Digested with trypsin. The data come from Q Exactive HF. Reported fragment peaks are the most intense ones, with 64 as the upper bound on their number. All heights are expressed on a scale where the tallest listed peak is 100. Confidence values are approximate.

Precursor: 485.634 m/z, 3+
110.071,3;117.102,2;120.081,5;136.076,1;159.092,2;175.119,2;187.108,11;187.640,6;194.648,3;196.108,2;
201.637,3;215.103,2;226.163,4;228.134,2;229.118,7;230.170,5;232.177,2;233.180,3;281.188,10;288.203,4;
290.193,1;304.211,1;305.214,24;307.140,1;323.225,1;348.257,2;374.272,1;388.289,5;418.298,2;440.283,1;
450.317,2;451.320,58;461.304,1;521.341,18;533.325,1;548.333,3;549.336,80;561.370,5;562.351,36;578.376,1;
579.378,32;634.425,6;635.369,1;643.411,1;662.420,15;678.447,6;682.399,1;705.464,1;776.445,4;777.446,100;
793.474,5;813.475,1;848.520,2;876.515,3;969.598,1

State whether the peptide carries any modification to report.
Yes. Present: a TMTpro tag on the N-terminus and a TMTpro tag on K7.

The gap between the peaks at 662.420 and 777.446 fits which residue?
A difference of 115.026 is observed; it matches aspartate (D), residue mass 115.027.

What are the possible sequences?
[TMTpro]-PFLDVQK[TMTpro] [confident]

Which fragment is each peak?
120.081 (imm(F)); 187.108 (int DV-CO); 215.103 (int DV); 226.163 (y1++); 228.134 (int VQ); 229.118 (int LD); 290.193 (y2++); 305.214 (cleaved tag); 374.272 (a1); 451.320 (y1); 521.341 (a2); 549.336 (b2); 561.370 (y2-H2O); 562.351 (y2-NH3); 579.378 (y2); 634.425 (a3); 662.420 (b3); 678.447 (y3); 776.445 (y4-NH3); 777.446 (b4); 793.474 (y4); 848.520 (a5); 876.515 (b5)